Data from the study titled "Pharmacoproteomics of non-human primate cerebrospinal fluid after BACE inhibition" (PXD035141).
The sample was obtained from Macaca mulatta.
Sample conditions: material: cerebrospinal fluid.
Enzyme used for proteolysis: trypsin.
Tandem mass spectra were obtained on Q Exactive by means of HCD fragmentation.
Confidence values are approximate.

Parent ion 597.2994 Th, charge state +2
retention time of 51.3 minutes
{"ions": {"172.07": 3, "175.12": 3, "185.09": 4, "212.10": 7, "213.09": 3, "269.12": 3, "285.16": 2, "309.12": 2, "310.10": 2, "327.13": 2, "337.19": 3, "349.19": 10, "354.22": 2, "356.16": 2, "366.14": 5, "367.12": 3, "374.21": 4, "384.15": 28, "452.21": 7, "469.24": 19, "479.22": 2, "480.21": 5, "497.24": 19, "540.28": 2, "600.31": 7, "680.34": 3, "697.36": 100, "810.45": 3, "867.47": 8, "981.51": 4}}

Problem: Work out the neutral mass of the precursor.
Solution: Mass (neutral) 1192.584 Da, computed as (m/z − 1.00728) × 2.

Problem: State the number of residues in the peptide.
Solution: The peptide has 11 residues.

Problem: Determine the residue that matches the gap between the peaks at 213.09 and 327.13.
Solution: The interval measures 114.04 and matches asparagine (N), residue mass 114.04.

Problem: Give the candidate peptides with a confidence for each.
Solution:
1. DPNGLPPEAQR (confident)

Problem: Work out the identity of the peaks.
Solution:
ion	m/z
y1	175.12
y3	374.21
y5	600.31
y6	697.36
y6++	349.19
y7	810.45
y8	867.47
y9	981.51
b2	213.09
b3	327.13
b4	384.15
b5	497.24
y6-NH3	680.34
b3-H2O	309.12
b3-NH3	310.10
b4-H2O	366.14
b4-NH3	367.12
b5-H2O	479.22
b5-NH3	480.21
a2	185.09
a4	356.16
a5	469.24
internal NG	172.07
internal PN	212.10
internal PNG	269.12
internal NGL	285.16

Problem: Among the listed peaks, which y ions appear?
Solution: y1, y3, y5, y6, y7, y8 and y9.